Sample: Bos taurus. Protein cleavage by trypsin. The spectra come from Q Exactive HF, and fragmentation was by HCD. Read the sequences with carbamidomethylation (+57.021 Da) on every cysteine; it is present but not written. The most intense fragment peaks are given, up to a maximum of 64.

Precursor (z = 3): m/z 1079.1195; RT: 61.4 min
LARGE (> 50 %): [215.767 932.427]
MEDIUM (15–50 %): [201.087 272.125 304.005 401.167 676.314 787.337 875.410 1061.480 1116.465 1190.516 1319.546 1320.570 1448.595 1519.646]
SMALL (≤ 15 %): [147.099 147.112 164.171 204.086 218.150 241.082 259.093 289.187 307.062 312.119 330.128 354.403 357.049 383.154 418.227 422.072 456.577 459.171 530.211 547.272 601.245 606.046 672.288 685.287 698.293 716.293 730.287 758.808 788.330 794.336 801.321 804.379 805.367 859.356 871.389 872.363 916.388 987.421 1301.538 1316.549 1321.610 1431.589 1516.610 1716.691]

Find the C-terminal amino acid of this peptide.
Lysine, written K.

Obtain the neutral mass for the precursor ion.
First m/z − 1.00728, then × 3: 3234.337 Da.

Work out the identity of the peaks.
147.112: y1+ +K, 218.150: y2+ +A, 289.187: y3+ +A, 418.227: y4+ +E, 547.272: y5+ +E, 676.314: y6+ +E, 804.379: y7+ +Q, 875.410: y8+ +A, 932.427: y9+ +G, 1061.480: y10+ +E, 1190.516: y11+ +E, 1319.546: y12+ +E, 1448.595: y13+ +E, 1519.646: y14+ +A, 787.337: b7+, 916.388: b8+ +E, 987.421: b9+ +A, 1116.465: b10+ +E, 1316.549: b12+ +AE, 1516.610: b14+ +AE, 758.808: b14++, 794.336: b15++ +A, 1716.691: b16+ +E, 1301.538: y12-H2O+, 1431.589: y13-NH3+, 716.293: y13-NH3++, 698.293: b6-H2O+, 685.287: b13-H2O++, 201.087: int EA, 241.082: int EE-H2O, 259.093: int EE, 272.125: int AEA, 312.119: int EEA-H2O, 330.128: int EEA, 401.167: int EAEA, 459.171: int EEAE

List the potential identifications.
EKEEAEAEAEAEAEAEAEEEEGAQEEEAAK (98%)

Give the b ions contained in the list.
b7, b8, b9, b10, b12, b14, b15 and b16.